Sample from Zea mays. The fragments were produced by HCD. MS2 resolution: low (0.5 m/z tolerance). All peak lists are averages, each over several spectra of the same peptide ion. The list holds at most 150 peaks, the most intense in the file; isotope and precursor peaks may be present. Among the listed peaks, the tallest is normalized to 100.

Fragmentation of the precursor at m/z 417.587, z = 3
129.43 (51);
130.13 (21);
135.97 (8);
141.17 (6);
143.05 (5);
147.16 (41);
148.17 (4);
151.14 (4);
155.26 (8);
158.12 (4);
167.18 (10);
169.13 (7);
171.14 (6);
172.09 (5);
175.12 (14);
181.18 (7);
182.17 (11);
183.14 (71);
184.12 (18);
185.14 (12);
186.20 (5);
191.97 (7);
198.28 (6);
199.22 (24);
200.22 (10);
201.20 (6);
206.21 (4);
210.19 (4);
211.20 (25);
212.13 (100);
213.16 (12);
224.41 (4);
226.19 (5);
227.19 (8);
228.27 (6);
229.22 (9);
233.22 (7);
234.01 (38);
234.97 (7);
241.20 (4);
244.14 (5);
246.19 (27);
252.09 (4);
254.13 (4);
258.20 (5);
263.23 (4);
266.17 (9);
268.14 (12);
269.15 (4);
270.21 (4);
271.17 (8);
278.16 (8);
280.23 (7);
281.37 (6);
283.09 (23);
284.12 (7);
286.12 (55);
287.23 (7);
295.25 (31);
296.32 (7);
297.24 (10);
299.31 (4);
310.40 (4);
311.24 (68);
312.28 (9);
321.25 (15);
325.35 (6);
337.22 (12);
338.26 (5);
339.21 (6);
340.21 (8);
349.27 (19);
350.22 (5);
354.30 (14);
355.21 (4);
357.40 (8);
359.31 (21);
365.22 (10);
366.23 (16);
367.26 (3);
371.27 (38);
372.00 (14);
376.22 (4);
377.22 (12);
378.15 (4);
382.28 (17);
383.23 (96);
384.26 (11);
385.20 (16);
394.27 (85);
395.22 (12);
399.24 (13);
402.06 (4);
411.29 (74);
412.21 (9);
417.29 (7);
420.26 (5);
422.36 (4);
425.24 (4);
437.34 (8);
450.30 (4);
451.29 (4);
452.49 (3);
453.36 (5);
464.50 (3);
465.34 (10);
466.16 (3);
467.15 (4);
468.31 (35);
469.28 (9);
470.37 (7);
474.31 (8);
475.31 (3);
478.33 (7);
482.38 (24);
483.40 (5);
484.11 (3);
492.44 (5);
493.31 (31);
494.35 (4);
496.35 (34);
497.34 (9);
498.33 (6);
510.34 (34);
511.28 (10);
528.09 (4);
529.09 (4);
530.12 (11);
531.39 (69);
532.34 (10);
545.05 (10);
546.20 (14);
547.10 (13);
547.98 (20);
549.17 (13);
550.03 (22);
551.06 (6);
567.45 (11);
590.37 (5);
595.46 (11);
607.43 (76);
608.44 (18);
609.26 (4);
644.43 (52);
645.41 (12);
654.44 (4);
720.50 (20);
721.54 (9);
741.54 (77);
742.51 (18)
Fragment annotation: y1 +K at 147.16, y2 +V at 246.19, y3 +I at 359.31, y4 +D at 474.31, y5 +G at 531.39, y6 +L at 644.43, y7 +P at 741.54, y7^2 at 371.27, b3 +KAP at 297.24, b4 +N at 411.29, b5 +V at 510.34, b6 +P at 607.43, b7 +L at 720.50, y1-NH3 at 130.13, y2-NH3 at 229.22, b2-H2O at 182.17, b2-NH3 at 183.14, b4-NH3 at 394.27, b5-NH3 at 493.31, a5 at 482.38, b4-NH3 13C at 395.22, b4 13C at 412.21, b5 13C at 511.28, y5 13C at 532.34, b6 13C at 608.44, y6 13C at 645.41, b7 13C at 721.54, y7 13C at 742.51
Candidate peptides: {"KAPNVPLGDIVK": "99%"}
PTMs: none
Molecular formula: C57H99N15O16
Share of listed intensity explained: 39%
Backbone bonds with an ion: 9 of 11
Stretches of unproven order: K1-P3